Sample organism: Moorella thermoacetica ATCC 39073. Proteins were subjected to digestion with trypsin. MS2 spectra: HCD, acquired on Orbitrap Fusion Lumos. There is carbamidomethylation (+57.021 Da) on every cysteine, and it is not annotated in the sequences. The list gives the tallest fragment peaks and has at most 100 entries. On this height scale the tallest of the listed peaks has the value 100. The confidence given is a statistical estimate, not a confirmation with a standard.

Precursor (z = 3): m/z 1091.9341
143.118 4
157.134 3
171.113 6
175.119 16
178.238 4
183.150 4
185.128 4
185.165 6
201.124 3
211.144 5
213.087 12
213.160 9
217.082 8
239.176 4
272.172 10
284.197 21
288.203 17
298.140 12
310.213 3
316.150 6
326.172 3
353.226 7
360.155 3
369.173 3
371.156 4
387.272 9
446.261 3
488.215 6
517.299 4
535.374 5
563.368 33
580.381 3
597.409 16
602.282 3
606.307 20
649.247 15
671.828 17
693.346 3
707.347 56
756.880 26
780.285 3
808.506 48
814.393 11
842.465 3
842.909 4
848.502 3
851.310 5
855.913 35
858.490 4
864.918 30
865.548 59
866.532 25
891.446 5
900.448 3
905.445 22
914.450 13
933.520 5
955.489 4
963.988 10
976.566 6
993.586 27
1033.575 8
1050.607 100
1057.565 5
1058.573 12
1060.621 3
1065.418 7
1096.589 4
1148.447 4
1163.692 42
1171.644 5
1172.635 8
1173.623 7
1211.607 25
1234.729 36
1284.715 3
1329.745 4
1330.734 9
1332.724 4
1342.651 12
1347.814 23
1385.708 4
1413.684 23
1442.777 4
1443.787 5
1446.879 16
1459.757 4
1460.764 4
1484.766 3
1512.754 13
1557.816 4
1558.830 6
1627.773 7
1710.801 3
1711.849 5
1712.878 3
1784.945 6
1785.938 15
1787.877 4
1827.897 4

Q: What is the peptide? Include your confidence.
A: RPVPIPGSEYDMAVDTVVIAIGQGPNPLVLR 0.90

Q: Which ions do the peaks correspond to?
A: 175.119 -> y1, 288.203 -> y2, 387.272 -> y3, 597.409 -> y5, 808.506 -> y7, 993.586 -> y9, 1050.607 -> y10, 1163.692 -> y11, 1234.729 -> y12, 1347.814 -> y13, 1446.879 -> y14, 353.226 -> b3, 563.368 -> b5, 933.520 -> b9, 1096.589 -> b10, 1211.607 -> b11, 606.307 -> b11^2, 1342.651 -> b12, 671.828 -> b12^2, 1413.684 -> b13, 707.347 -> b13^2, 1512.754 -> b14, 756.880 -> b14^2, 1627.773 -> b15, 814.393 -> b15^2, 864.918 -> b16^2, 1827.897 -> b17, 914.450 -> b17^2, 963.988 -> b18^2, 580.381 -> y5-NH3, 848.502 -> y8-NH3, 976.566 -> y9-NH3, 1033.575 -> y10-NH3, 517.299 -> y10-NH3^2, 855.913 -> b16-H2O^2, 905.445 -> b17-H2O^2, 535.374 -> a5, 1484.766 -> a14, 143.118 -> AV-CO internal, 157.134 -> IA-CO internal, 171.113 -> AV internal, 183.150 -> PI-CO internal, 185.128 -> IA internal, 185.165 -> VI-CO internal, 201.124 -> TV internal, 211.144 -> PI internal, 213.160 -> VI internal, 217.082 -> SE internal, 284.197 -> VIA internal, 298.140 -> VDT-H2O internal, 310.213 -> VPI internal, 316.150 -> VDT internal, 371.156 -> PGSE internal, 649.247 -> PGSEYD internal